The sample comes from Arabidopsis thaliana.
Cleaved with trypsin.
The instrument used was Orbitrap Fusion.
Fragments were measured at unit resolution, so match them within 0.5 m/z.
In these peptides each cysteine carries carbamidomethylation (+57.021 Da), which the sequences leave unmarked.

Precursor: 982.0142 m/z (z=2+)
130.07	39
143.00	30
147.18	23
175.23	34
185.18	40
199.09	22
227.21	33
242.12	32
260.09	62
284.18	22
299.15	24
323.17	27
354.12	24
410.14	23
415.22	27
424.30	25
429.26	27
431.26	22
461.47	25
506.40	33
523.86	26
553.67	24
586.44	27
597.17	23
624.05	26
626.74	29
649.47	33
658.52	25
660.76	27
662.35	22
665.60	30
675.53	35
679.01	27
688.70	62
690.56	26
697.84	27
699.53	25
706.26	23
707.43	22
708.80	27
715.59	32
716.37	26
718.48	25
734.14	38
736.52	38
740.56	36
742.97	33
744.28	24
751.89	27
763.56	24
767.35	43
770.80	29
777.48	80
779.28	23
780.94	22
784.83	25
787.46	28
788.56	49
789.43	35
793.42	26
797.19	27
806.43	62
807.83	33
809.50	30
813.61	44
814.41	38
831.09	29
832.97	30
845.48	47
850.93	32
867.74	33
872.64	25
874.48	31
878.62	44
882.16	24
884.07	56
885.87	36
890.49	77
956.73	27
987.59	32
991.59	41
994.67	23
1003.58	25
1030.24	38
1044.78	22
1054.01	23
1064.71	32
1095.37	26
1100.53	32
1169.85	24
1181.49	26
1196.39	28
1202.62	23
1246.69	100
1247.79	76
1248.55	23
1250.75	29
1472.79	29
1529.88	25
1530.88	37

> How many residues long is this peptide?
Residues: 18.

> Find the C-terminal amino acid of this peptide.
Lysine, i.e. K.

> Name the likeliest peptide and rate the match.
MQSSGPEPSAITYQIILK
P(correct): 99%

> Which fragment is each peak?
147.18 [y1], 777.48 [y6], 878.62 [y7], 991.59 [y8], 1246.69 [y11], 624.05 [y11^2], 688.70 [y12^2], 1472.79 [y13], 1529.88 [y14], 242.12 [b2-18 or y2-18], 260.09 [b2 or y2], 1247.79 [y11+i]

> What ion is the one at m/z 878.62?
The m/z 878.62 peak is y7, meaning the last 7 residues (TYQIILK), charge 1+.

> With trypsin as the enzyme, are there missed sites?
Zero missed sites.